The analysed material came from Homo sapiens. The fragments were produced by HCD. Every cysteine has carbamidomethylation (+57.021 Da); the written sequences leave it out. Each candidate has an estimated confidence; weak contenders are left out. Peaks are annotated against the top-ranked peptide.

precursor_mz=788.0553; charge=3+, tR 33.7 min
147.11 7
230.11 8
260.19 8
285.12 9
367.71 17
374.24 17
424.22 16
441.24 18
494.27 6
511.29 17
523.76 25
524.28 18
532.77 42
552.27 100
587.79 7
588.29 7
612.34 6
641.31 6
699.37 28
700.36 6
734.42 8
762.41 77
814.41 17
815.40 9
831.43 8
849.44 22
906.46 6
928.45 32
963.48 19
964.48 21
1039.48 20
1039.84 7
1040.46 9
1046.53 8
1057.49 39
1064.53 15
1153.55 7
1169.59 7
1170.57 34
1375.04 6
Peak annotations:
- y1, 147.11
- internal TQ, 230.11
- y2, 260.19
- y3, 374.24
- b4, 424.22
- y4-NH3, 494.27
- y4, 511.29
- b5, 552.27
- y5, 612.34
- y11-NH3 2+, 641.31
- y6, 699.37
- a7, 734.42
- b7, 762.41
- y7, 814.41
- b8-H2O, 831.43
- b8, 849.44
- y8, 928.45
- b9, 963.48
- b9 13C, 964.48
- y9-H2O, 1039.48
- y9-NH3, 1040.46
- b10-H2O, 1046.53
- y9, 1057.49
- b10, 1064.53
- y10-NH3, 1153.55
- y10, 1170.57
Candidates, best first:
1) PPTQQPISNTQLENN[Deamidated]STHNLK, probability 95%
2) PPTQQPISNTQLEN[Deamidated]NSTHNLK, probability 5%
These differ only in where the modification sits.
PTMs: deamidation on N15 | Precursor mass error: -5.1 ppm | Share of listed intensity explained: 75% | Bond coverage: 16 of 20 | Source protein: Claudin-20 (CLDN20, P56880) | Location: 196-216 | Taxon: Homo sapiens | Precursor neutral mass: 2361.144 Da | Order not fixed by the main ion series: P1-Q4, P6-I7